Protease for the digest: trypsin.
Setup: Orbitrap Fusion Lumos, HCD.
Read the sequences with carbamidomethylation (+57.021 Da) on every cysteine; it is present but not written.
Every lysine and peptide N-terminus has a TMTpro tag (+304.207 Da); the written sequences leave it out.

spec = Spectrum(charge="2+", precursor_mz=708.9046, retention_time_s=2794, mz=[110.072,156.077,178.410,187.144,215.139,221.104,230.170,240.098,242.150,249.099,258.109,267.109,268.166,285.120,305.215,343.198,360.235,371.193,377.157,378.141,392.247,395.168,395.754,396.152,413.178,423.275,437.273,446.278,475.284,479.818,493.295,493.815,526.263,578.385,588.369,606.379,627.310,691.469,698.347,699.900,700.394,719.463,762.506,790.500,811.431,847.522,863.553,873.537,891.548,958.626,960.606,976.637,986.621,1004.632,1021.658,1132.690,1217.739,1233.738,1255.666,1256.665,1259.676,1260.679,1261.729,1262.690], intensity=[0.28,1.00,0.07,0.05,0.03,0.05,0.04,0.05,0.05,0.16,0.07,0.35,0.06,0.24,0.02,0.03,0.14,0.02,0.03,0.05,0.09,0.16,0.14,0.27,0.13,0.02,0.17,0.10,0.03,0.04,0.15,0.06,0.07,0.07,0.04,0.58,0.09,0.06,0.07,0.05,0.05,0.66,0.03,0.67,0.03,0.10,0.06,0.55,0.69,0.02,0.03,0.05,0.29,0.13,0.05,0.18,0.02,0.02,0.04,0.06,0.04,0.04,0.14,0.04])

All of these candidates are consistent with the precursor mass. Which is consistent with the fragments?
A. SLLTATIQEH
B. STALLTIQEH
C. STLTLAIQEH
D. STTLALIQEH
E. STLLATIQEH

Option E, STLLATIQEH.

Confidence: high
Matched peaks:
- y1, 156.08
- b6, 891.55
- b5, 790.50
- b4, 719.46
- b3, 606.38
- b6-18, 873.54
- y2-18, 267.11
- b7-18, 986.62
- imm(H), 110.07
- y3-17, 396.15
- y2, 285.12
- b8, 1132.69
- y3-18, 395.17
- b2, 493.30
- b9, 1261.73
- b7, 1004.63
- y3, 413.18
- b1, 392.25
- y5, 627.31
- int. QE, 258.11
- a3, 578.39
- y4, 526.26
- y6, 698.35
- a6, 863.55
- a4, 691.47
- precursor-17(2+), 700.39
- precursor-18(2+), 699.90
- int. QE-18, 240.10
- int. IQ, 242.15
- a7, 976.64
- int. TL-28, 187.14
- b3-18, 588.37
- int. TL, 215.14
- y7, 811.43
- a5, 762.51
- b2-18, 475.28
- int. TIQ, 343.20
- a9, 1233.74
- cleaved tag, 305.22
- int. IQE, 371.19